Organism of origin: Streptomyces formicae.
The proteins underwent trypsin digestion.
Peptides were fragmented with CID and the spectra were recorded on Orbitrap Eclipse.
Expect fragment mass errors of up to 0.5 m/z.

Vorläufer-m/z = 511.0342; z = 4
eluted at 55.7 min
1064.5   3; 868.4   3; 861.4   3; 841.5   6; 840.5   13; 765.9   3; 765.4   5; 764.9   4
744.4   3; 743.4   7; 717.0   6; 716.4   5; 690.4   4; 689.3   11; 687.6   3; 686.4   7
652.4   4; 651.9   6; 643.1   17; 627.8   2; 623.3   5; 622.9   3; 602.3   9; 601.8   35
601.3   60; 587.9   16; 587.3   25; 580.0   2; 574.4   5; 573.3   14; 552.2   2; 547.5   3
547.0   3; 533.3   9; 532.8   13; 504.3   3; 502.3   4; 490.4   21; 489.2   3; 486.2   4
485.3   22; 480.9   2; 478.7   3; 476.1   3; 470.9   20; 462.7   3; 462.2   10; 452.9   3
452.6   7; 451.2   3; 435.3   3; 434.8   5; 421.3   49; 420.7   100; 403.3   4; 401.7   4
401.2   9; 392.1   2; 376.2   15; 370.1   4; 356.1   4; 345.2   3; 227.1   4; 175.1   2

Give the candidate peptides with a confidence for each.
{"(+304.21)-AHPEEPVHPGLGLVER": "firm"}

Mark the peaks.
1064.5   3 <b7>; 868.4   3 <b5>; 861.4   3 <?>; 841.5   6 <y8 isotope>; 840.5   13 <y8>; 765.9   3 <?>; 765.4   5 <?>; 764.9   4 <y14 2+>
744.4   3 <y7 isotope>; 743.4   7 <y7>; 717.0   6 <?>; 716.4   5 <y13 2+>; 690.4   4 <?>; 689.3   11 <?>; 687.6   3 <y6 isotope>; 686.4   7 <y6>
652.4   4 <?>; 651.9   6 <y12 2+>; 643.1   17 <?>; 627.8   2 <?>; 623.3   5 <?>; 622.9   3 <?>; 602.3   9 <?>; 601.8   35 <?>
601.3   60 <b8 2+>; 587.9   16 <?>; 587.3   25 <y11 2+>; 580.0   2 <?>; 574.4   5 <y5 isotope>; 573.3   14 <y5>; 552.2   2 <?>; 547.5   3 <?>
547.0   3 <?>; 533.3   9 <?>; 532.8   13 <b7 2+>; 504.3   3 <?>; 502.3   4 <?>; 490.4   21 <b11 3+>; 489.2   3 <y9 2+>; 486.2   4 <?>
485.3   22 <a2>; 480.9   2 <?>; 478.7   3 <?>; 476.1   3 <?>; 470.9   20 <?>; 462.7   3 <?>; 462.2   10 <?>; 452.9   3 <?>
452.6   7 <?>; 451.2   3 <?>; 435.3   3 <?>; 434.8   5 <?>; 421.3   49 <?>; 420.7   100 <y8 2+>; 403.3   4 <y3>; 401.7   4 <?>
401.2   9 <b8 3+>; 392.1   2 <?>; 376.2   15 <b1>; 370.1   4 <?>; 356.1   4 <?>; 345.2   3 <?>; 227.1   4 <?>; 175.1   2 <y1>

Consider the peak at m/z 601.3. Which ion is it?
You are looking at b8 2+ at m/z 601.3, which corresponds to the first 8 residues (AHPEEPVH), charge 2+.

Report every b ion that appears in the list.
b1, b5, b7, b8 and b11.

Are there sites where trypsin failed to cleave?
It has none.

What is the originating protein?
Xylose isomerase-like TIM barrel domain-containing protein (KY5_2900, A0A291Q8N4), residues 34 to 49.